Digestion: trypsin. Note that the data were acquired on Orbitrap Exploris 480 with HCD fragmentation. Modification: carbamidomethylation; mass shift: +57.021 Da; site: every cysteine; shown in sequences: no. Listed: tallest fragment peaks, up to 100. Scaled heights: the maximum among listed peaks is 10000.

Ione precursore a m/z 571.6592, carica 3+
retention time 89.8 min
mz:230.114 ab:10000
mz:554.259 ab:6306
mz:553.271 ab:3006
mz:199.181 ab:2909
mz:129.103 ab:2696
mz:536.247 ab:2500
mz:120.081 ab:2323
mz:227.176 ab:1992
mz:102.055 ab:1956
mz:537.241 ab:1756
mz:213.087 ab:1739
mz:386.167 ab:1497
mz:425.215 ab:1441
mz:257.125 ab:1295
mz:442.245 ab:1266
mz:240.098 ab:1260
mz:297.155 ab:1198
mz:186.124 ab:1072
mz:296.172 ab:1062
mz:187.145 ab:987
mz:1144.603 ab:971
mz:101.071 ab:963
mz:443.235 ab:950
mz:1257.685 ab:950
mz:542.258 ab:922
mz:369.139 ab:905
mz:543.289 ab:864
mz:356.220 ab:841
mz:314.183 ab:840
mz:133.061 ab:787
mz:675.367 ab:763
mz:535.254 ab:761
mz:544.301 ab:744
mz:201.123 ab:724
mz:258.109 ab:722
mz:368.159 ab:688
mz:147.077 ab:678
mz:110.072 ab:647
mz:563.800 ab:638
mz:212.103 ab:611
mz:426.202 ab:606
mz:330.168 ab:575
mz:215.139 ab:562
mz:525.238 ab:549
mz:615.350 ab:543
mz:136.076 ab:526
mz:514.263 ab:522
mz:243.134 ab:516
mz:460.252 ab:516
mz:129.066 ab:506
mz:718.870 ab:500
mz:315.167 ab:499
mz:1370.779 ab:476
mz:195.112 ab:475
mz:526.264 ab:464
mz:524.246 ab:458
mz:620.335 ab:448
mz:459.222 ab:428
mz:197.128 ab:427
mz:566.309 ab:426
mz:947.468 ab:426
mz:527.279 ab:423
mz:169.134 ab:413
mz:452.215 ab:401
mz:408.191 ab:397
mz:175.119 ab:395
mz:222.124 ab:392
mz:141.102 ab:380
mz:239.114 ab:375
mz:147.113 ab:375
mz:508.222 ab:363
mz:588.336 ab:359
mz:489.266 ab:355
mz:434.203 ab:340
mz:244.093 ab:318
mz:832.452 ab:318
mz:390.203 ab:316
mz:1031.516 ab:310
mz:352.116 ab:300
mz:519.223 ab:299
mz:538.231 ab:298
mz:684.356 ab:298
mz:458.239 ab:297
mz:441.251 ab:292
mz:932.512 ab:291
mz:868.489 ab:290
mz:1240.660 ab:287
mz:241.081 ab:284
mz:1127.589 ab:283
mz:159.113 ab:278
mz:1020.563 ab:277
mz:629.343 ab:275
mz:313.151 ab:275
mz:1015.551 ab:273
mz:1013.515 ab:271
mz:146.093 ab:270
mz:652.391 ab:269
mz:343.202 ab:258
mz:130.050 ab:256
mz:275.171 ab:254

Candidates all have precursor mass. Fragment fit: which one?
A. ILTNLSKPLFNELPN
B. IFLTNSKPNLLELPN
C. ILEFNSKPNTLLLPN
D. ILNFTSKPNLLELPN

Candidate C. Matched b and y ions: 5 for A, 5 for B, 10 for C and 6 for D.

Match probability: 99%
Fragment ions: Imm-E 102.055, Imm-F 120.081, y1 133.061, a2 199.181, y2-H2O 212.103, y2-NH3 213.087, b2 227.176, y2 230.114, internal-PNT 313.151, y3 343.202, b3 356.220, internal-LEF 390.203, b10-H2O²⁺ 563.800, b11-H2O²⁺ 620.335, b11²⁺ 629.343, b7 832.452, b10-NH3 1127.589, b10 1144.603, b11-NH3 1240.660, b11 1257.685, b12 1370.779